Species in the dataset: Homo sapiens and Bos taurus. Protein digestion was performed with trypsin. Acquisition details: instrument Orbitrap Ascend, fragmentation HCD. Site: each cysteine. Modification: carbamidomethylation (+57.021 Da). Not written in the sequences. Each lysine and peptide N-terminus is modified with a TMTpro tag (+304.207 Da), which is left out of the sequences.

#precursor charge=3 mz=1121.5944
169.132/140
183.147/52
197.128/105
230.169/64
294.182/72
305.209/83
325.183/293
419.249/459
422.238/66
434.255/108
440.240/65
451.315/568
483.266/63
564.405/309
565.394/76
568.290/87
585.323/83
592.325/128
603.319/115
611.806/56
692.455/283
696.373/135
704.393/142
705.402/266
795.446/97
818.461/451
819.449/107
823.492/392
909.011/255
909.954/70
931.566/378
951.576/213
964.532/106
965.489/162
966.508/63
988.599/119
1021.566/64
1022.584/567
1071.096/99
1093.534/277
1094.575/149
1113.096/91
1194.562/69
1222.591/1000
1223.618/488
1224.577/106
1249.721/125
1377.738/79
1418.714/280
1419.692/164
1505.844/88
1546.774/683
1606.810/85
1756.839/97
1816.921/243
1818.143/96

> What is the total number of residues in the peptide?
The peptide has 24 residues.

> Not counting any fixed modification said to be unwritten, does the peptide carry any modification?
No, nothing to report.

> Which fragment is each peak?
451.315	y1 +K
564.405	y2 +L
692.455	y3 +Q
823.492	y4 +M
951.576	y5 +Q
1022.584	y6 +A
1249.721	y8 +QV
1505.844	y10 +QQ
909.011	y13²⁺ +PLT
1071.096	y16²⁺ +PVQ
419.249	b1 +N
704.393	b4 +PST
965.489	b6 +NF
1093.534	b7 +Q
1222.591	b8 +E
1418.714	b10 +PV
1546.774	b11 +Q
795.446	y11-NH3²⁺
964.532	y14-NH3²⁺
585.323	b3-H2O
169.132	int. PV-CO
197.128	int. PV
325.183	int. PVQ
422.238	int. PVQP

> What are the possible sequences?
* NPSTNFQEPVQPLTQQQVAQMQLK [99%]

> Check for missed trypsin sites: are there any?
No missed sites.

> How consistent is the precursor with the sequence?
-10.0 ppm, based on a calculated m/z of 1121.6056.

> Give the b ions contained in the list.
b1, b4, b6, b7, b8, b10 and b11.

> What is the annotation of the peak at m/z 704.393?
mz=704.393; ion=b4; description=the first 4 residues (NPST), charge 1+